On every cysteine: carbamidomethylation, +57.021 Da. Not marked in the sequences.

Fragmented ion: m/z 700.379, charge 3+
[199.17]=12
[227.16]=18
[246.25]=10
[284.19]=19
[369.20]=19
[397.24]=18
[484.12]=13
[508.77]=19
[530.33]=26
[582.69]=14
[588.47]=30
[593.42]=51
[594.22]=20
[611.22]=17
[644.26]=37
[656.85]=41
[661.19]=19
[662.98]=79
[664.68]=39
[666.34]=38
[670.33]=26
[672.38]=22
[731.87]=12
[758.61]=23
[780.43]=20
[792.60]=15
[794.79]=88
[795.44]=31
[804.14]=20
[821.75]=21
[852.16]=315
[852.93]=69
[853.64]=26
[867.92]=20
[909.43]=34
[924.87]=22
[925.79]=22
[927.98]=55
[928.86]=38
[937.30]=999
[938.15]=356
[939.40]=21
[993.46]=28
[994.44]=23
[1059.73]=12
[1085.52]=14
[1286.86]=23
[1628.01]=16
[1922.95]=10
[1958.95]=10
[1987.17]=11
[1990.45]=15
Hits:
  LIGIDGSDGIVKIDDNLDVK (very high, 99%)
Elemental formula: C91H155N23O33
Backbone bonds with an ion: 7 of 19
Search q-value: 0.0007
Species: Arabidopsis thaliana
Residues whose order the peaks leave open: G6-D8, G9-D15, N16-K20
What each peak is: 227.16 [b2]; 284.19 [b3]; 397.24 [b4]; 588.47 [y5]; 662.98 [y19+++]; 664.68 [y12++]; 794.79 [y15++]; 852.16 [y16++]; 937.30 [y18++]; 993.46 [y19++]

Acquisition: Sample: Arabidopsis thaliana. The sample was digested using trypsin. Instrument for these spectra: LTQ Orbitrap Velos. Expect fragment mass errors of up to 0.5 m/z.